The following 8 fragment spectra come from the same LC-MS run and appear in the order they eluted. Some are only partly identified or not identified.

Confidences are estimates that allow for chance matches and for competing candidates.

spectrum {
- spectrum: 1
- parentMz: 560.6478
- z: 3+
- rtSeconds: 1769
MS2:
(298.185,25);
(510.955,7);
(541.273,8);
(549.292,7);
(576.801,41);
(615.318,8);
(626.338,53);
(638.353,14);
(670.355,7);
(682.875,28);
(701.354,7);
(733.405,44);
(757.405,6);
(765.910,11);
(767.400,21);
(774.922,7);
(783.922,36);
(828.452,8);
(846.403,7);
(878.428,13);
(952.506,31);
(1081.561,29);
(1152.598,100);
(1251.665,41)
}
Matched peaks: 541.273 [y8^2] | 576.801 [y9^2] | 626.338 [y10^2] | 638.353 [y5] | 682.875 [y11^2] | 733.405 [y12^2] | 767.400 [y6] | 774.922 [y13-18^2] | 783.922 [y13^2] | 952.506 [y7] | 1081.561 [y8] | 1152.598 [y9] | 1251.665 [y10]
Top candidate: ITTLVAEK[+57.0215]ESYIQK (fair)

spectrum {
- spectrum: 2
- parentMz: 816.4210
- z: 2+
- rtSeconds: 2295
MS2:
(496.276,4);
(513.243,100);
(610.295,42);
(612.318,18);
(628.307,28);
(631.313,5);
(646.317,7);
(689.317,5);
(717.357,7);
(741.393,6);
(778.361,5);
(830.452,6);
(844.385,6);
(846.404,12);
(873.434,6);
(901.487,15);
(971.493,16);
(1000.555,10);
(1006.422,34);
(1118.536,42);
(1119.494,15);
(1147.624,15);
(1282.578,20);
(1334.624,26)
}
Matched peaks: 496.276 [b5-18] | 513.243 [y4-18] | 610.295 [y5-18] | 628.307 [y5] | 741.393 [y6] | 873.434 [b8-18] | 971.493 [y8] | 1334.624 [y11]
Top candidate: AILSEFTEIPP[+15.9949]ENR (speculative); or AILSEFTEIP[+15.9949]PENR (speculative)
The peaks do not settle the modification site.

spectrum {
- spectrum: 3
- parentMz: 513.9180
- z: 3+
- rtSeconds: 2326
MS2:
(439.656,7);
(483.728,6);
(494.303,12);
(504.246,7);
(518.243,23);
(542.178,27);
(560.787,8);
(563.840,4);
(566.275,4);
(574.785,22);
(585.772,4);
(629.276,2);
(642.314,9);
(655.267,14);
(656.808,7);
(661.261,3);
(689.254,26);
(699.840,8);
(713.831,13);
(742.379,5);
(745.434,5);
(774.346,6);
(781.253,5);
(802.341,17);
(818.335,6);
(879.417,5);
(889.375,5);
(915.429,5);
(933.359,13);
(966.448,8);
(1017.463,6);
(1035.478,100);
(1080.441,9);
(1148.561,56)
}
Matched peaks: nothing assigned
Top candidate: unknown

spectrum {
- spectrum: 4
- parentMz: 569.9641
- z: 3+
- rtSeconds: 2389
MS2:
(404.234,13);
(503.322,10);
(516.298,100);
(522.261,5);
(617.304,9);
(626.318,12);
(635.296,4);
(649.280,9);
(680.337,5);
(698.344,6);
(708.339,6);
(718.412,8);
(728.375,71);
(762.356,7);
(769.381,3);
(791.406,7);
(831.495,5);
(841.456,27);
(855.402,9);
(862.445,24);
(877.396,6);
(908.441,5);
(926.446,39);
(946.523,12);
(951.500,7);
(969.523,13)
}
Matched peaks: 503.322 [y5] | 649.280 [b6] | 718.412 [y7] | 762.356 [b7] | 769.381 [y14^2] | 831.495 [y8] | 877.396 [b8] | 946.523 [y9]
Top candidate: VAEIPDIDLSQVGVTK + an aluminium ion in place of three protons (+23.958 Da) (site open) (tentative)

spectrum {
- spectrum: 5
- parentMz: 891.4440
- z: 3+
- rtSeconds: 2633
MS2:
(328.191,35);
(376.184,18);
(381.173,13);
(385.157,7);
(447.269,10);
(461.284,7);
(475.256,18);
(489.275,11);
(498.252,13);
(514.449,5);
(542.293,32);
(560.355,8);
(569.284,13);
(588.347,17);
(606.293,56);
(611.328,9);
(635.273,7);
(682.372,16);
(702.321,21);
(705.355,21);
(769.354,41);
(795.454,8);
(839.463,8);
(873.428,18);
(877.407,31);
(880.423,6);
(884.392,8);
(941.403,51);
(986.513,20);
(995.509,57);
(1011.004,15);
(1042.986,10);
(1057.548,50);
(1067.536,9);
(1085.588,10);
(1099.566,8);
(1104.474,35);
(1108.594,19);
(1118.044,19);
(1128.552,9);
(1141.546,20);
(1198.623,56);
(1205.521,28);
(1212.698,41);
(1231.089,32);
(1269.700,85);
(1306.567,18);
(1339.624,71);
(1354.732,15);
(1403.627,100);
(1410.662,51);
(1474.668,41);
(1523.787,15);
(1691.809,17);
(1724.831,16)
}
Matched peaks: 328.191 [b3] | 376.184 [y6-18^2] | 475.256 [b4] | 489.275 [internal LDFI] | 498.252 [internal LGW[+3.9949]H] | 542.293 [y5-64] | 588.347 [b5] | 606.293 [y5] | 635.273 [internal PTTYGD] | 702.321 [y12^2] | 705.355 [y6-64] | 769.354 [y6] | 877.407 [y8-64] | 884.392 [y7] | 941.403 [y8] | 1011.004 [y18-64^2] | 1042.986 [y18^2] | 1085.588 [b9] | 1104.474 [y9] | 1205.521 [y10] | 1269.700 [b11] | 1306.567 [y11] | 1339.624 [y12-64] | 1403.627 [y12] | 1410.662 [y13-64] | 1474.668 [y13] | 1724.831 [y15]
Top candidate: VLDFILGW[+3.9949]HLAPTTYGDYPQSM[+15.9949]K (fair); or VLDFILGW[+3.9949]HLAPTTYGDYP[+15.9949]QSMK (speculative)
The peaks do not settle the modification site.

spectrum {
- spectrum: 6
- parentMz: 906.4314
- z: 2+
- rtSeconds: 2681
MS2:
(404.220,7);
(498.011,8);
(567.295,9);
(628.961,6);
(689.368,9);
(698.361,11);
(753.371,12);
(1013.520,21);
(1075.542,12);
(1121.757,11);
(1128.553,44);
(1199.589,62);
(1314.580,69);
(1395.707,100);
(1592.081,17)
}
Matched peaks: 404.220 [y4] | 567.295 [y5] | 698.361 [y12^2] | 753.371 [y6] | 1013.520 [y8] | 1128.553 [y9] | 1199.589 [y10] | 1395.707 [y12]
Top candidate: EGETPVADFLWYSAAR (good)
Mods: none
Formula: C83H118N20O26
Mass error: -2.4 ppm
Bonds covered: 7 of 15

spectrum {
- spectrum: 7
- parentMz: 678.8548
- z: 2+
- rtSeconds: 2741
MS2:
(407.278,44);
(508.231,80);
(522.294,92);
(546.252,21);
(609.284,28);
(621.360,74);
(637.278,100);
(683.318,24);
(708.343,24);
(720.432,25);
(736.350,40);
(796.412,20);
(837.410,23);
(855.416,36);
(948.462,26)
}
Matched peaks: 508.231 [b4] | 522.294 [y4] | 609.284 [a5] | 621.360 [y5] | 637.278 [b5] | 720.432 [y6] | 736.350 [b6]
Top candidate: LELQEVVDFLK and an aluminium ion in place of three protons (+23.958 Da), position not fixed by the fragments (tentative)

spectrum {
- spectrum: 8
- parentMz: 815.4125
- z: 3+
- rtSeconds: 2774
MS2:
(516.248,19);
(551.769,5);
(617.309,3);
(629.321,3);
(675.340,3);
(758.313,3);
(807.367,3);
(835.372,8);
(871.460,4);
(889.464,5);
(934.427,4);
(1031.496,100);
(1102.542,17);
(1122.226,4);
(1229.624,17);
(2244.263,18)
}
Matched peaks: 516.248 [y8^2] | 551.769 [y9^2] | 617.309 [y5] | 629.321 [b6-18] | 758.313 [internal PVW[+31.9898]NND] | 835.372 [y6] | 871.460 [b8-18] | 889.464 [b8] | 934.427 [y7] | 1031.496 [y8] | 1102.542 [y9] | 1229.624 [b12]
Top candidate: TLFGIDIEPADGLAPVW[+31.9898]NNDVR (tentative)

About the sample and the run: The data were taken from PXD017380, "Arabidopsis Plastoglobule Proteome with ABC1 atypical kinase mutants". Organism of origin: Arabidopsis thaliana. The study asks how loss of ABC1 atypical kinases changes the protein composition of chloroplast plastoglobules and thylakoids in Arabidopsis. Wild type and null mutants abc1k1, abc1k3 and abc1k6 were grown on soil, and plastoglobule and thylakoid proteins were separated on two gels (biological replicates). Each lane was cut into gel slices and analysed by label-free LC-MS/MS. The sample: strain: Col-0; time: 2.5 weeks growth; medium: soil, 16 hour photoperiod. Protease: trypsin. Mass spectrometer: Q Exactive.